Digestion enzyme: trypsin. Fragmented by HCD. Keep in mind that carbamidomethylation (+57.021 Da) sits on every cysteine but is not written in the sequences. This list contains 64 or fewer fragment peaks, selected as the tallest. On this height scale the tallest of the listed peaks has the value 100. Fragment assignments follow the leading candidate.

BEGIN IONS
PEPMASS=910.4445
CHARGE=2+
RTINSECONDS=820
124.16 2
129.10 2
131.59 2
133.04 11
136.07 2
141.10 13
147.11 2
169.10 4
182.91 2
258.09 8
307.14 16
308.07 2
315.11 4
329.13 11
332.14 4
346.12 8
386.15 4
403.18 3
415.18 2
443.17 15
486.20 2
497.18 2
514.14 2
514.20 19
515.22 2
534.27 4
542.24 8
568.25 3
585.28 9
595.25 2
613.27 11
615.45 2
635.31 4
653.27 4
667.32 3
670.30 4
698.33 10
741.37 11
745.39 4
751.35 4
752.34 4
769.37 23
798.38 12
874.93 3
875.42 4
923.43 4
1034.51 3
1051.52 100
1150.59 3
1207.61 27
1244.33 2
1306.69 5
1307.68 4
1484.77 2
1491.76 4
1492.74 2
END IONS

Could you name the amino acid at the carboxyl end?
Residue: lysine (K).

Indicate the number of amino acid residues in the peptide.
Residue count: 17.

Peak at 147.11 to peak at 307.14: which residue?
Gap: 160.03 | Match: cysteine (C) with carbamidomethylation | Residue mass: 160.03

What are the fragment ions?
129.10 = y1-18; 133.04 = immonium C(cam); 136.07 = immonium Y; 141.10 = a2; 147.11 = y1; 169.10 = b2; 258.09 = internal PC; 307.14 = y2; 315.11 = internal PCG; 329.13 = b3; 346.12 = internal CGQ; 386.15 = b4; 443.17 = internal PCGQ; 497.18 = b5-17; 514.20 = b5; 534.27 = y4; 542.24 = internal PCGQV; 585.28 = a6; 613.27 = b6; 635.31 = y5; 653.27 = b7-17; 670.30 = b7; 741.37 = a8; 751.35 = b8-18; 752.34 = b8-17; 769.37 = b8; 798.38 = y6; 874.93 = y16^2+; 875.42 = y16^2+ isotope; 923.43 = b10; 1034.51 = y9-17; 1051.52 = y9; 1150.59 = y10; 1207.61 = y11; 1306.69 = y12; 1491.76 = y14

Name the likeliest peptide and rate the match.
APCGQVGVPGVYTNLCK (prob. 0.99)